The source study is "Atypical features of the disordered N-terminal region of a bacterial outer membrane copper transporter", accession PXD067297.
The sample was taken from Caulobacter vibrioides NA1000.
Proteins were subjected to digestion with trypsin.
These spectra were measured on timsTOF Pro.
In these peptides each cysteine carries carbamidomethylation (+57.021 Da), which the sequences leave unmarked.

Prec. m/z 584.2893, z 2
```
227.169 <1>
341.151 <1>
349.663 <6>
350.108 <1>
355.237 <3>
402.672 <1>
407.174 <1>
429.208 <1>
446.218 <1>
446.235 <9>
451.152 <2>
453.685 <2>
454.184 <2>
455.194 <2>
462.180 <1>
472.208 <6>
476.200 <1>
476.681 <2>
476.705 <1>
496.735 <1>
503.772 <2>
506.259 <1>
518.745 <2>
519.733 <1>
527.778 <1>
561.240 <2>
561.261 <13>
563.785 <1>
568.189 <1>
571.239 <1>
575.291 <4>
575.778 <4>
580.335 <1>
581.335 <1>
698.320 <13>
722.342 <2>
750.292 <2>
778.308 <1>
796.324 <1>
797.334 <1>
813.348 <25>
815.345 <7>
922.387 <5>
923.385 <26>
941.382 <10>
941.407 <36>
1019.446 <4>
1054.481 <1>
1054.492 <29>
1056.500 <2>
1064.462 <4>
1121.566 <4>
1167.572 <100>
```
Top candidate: ILQDHDEAAR 99%
Mods: none
Molecular formula: C48H78N16O18
Intensity explained: 77%
Bond coverage: 6 of 9
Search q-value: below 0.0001
Protein match: Oxacillin resistance-associated protein fmtC (CCNA_02127, A0A0H3C9V2)
Position in protein: 171-180
Order not shown by the fragments: E7-R10
Fragment matches: {"y6-NH3++": 341.151, "y6++": 349.663, "b3": 355.237, "y7++": 407.174, "y4-NH3": 429.208, "y4": 446.235, "y9-H2O++": 518.745, "y5": 561.261, "parent-H2O++": 575.291, "parent-NH3++": 575.778, "y6": 698.320, "b6": 722.342, "y7-NH3": 796.324, "y7": 813.348, "y8-H2O": 923.385, "y8": 941.407, "y9": 1054.492, "parent": 1167.572}